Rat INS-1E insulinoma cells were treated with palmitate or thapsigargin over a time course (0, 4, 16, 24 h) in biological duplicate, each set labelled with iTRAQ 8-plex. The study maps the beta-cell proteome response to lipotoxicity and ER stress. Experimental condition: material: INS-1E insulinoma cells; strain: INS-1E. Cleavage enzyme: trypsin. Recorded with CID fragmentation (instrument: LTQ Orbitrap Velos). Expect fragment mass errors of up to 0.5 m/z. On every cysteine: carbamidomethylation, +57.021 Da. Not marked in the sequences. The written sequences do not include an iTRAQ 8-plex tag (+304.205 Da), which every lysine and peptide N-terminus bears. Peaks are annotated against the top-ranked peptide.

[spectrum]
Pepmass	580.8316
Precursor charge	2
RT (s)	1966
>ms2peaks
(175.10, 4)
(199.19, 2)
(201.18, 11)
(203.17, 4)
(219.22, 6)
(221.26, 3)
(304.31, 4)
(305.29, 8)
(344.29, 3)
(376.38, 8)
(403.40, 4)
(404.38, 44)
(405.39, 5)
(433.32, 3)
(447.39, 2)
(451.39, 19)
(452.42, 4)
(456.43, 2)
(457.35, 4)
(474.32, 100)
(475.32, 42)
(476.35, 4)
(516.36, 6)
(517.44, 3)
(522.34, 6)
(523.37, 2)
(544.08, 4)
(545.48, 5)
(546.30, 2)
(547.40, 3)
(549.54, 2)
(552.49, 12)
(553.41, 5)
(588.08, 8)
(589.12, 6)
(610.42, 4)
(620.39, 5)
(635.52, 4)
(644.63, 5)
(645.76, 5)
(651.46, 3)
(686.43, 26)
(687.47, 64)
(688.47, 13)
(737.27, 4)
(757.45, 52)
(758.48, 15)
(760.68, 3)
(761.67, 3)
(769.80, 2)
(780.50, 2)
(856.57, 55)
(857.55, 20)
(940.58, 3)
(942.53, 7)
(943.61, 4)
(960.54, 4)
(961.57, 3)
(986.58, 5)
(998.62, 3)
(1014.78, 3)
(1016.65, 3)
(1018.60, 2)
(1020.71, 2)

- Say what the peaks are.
  175.10  y1
304.31  y2
474.32  y4
686.43  y6
757.45  y7
404.38  b1
687.47  b4
986.58  b7
376.38  a1
447.39  a2
405.39  b1 isotope
688.47  b4 isotope
758.48  y7 isotope

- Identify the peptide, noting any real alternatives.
  VAPDLGER (prob. 0.99)